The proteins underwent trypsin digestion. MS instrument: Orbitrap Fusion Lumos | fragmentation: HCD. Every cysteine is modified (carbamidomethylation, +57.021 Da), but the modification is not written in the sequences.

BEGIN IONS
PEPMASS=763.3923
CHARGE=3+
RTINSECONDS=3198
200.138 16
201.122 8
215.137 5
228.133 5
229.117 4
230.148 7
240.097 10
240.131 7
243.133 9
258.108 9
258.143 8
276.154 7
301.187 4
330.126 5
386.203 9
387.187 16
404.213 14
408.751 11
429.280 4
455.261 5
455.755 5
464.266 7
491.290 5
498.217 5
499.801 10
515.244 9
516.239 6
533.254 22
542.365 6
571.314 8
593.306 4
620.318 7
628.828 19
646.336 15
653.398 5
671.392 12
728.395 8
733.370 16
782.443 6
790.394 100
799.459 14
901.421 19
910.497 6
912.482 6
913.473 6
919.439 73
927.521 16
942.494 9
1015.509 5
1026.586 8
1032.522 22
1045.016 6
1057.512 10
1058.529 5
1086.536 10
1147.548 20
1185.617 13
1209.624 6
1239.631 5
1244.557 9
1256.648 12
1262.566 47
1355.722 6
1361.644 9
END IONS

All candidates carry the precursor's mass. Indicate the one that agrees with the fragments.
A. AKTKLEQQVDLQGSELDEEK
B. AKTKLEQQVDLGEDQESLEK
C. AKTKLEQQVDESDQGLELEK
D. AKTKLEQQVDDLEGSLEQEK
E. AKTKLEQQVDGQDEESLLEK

D. Ion types: b and y; matched: 15 for A, 15 for B, 14 for C, 23 for D and 14 for E.

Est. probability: 0.99
Ions assigned: b2 (200.138) | int. SL (201.122) | int. LE-CO (215.137) | int. QV (228.133) | int. DL (229.117) | int. KT (230.148) | int. EQ-H2O (240.097) | int. LE (243.133) | int. EQ (258.108) | y2-H2O (258.143) | y2 (276.154) | b3 (301.187) | int. VDD (330.126) | y3-H2O (386.203) | y3-NH3 (387.187) | y3 (404.213) | b4 (429.280) | b8-H2O²⁺ (455.261) | b8-NH3²⁺ (455.755) | b8²⁺ (464.266) | y4-H2O (515.244) | y4 (533.254) | b5 (542.365) | b10²⁺ (571.314) | b11-NH3²⁺ (620.318) | b11²⁺ (628.828) | y5 (646.336) | b6-H2O (653.398) | y6 (733.370) | b7-NH3 (782.443) | y7 (790.394) | b7 (799.459) | y8-H2O (901.421) | b8-NH3 (910.497) | y8 (919.439) | b8 (927.521) | y9-NH3 (1015.509) | b9 (1026.586) | y9 (1032.522) | y18²⁺ (1045.016) | y10 (1147.548) | b11-NH3 (1239.631) | y11-H2O (1244.557) | b11 (1256.648) | y11 (1262.566) | y12 (1361.644)